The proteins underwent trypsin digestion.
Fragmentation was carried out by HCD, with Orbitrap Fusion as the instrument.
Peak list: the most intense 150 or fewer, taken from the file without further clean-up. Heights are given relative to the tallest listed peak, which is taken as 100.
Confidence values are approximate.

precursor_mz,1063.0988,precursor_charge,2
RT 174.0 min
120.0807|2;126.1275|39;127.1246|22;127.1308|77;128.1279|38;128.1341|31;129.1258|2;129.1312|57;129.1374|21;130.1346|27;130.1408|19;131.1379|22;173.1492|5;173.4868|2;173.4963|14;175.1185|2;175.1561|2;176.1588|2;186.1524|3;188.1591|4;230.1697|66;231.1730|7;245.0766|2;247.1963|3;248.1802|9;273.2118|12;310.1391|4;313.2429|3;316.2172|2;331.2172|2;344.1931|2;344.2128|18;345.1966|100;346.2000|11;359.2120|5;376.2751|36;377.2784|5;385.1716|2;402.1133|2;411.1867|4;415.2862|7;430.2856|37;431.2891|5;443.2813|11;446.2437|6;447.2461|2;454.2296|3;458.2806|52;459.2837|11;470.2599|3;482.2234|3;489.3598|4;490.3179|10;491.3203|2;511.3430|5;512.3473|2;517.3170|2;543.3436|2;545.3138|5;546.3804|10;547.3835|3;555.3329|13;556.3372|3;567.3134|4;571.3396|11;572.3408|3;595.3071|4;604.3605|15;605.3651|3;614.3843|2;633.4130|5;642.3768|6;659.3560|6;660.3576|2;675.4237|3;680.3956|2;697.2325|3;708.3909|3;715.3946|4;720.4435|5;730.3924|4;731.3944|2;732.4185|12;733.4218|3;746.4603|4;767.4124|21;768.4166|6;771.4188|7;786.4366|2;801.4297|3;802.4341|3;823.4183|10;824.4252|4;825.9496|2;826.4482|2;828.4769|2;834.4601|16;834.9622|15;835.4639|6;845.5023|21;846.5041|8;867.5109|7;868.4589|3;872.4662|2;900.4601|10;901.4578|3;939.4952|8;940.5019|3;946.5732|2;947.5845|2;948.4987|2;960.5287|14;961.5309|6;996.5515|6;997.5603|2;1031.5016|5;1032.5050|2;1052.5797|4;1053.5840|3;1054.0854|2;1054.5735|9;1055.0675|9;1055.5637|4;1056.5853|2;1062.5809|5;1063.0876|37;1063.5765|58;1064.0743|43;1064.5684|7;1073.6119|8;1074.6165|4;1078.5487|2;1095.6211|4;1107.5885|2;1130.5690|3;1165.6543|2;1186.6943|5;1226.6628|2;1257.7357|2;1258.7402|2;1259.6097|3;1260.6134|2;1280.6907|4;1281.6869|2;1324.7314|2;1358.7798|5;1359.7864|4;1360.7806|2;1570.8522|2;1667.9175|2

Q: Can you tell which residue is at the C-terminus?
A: Lysine, K.

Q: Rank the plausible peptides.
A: (tmt)-DLPPDTALLDLQNNK(tmt), high, 99%

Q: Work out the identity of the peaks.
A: 376.2751 [y(1)]; 490.3179 [y(2)]; 604.3605 [y(3)]; 732.4185 [y(4)]; 845.5023 [y(5)]; 960.5287 [y(6)]; 1073.6119 [y(7)]; 1186.6943 [y(8)]; 1257.7357 [y(9)]; 1358.7798 [y(10)]; 1570.8522 [y(12)]; 1667.9175 [y(13)]; 834.4601 [y(13)^2]; 345.1966 [b(1)]; 458.2806 [b(2)]; 555.3329 [b(3)]; 767.4124 [b(5)]; 868.4589 [b(6)]; 939.4952 [b(7)]; 1052.5797 [b(8)]; 1165.6543 [b(9)]; 1280.6907 [b(10)]; 715.3946 [y(4)-NH3]; 828.4769 [y(5)-NH3]; 1056.5853 [y(7)-NH3]; 825.9496 [y(13)-NH3^2]; 430.2856 [a(2)]; 1054.5735 [p-NH3^2]; 310.1391 [internal PPD]; 385.1716 [internal PDTA]; 411.1867 [internal PPDT]; 470.2599 [internal LDLQ]; 482.2234 [internal PPDTA]; 595.3071 [internal PPDTAL]; 230.1697 [intact tag]; 126.1275 [reporter]; 127.1246 [reporter]; 127.1308 [reporter]; 128.1279 [reporter]; 128.1341 [reporter]; 129.1258 [reporter]; 129.1312 [reporter]; 129.1374 [reporter]; 130.1346 [reporter]; 130.1408 [reporter]; 131.1379 [reporter]; 231.1730 [intact tag isotope]; 346.2000 [b(1) isotope]; 377.2784 [y(1) isotope]; 431.2891 [a(2) isotope]; 459.2837 [b(2) isotope]; 491.3203 [y(2) isotope]; 556.3372 [b(3) isotope]; 605.3651 [y(3) isotope]; 733.4218 [y(4) isotope]; 768.4166 [b(5) isotope]; 826.4482 [y(13)-NH3^2 isotope]; 834.9622 [y(13)^2 isotope]; 835.4639 [y(13)^2 2nd isotope]; 846.5041 [y(5) isotope]; 940.5019 [b(7) isotope]; 961.5309 [y(6) isotope]; 1053.5840 [b(8) isotope]; 1055.0675 [p-NH3^2 isotope]; 1055.5637 [p-NH3^2 2nd isotope]; 1074.6165 [y(7) isotope]; 1258.7402 [y(9) isotope]; 1281.6869 [b(10) isotope]; 1359.7864 [y(10) isotope]; 1360.7806 [y(10) 2nd isotope]
Likely interfering peptide: (tmt)-NVQAEEMVEFSSGLK(tmt) (2+, m/z 1063.56): 443.2813 [b(2)]; 489.3598 [y(2)]; 546.3804 [y(3)]; 571.3396 [b(3)]; 633.4130 [y(4)]; 642.3768 [b(4)]; 720.4435 [y(5)]; 771.4188 [b(5)]; 867.5109 [y(6)]; 900.4601 [b(6)]; 996.5515 [y(7)]; 1031.5016 [b(7)]; 1095.6211 [y(8)]; 1130.5690 [b(8)]; 1226.6628 [y(9)]; 1259.6097 [b(9)]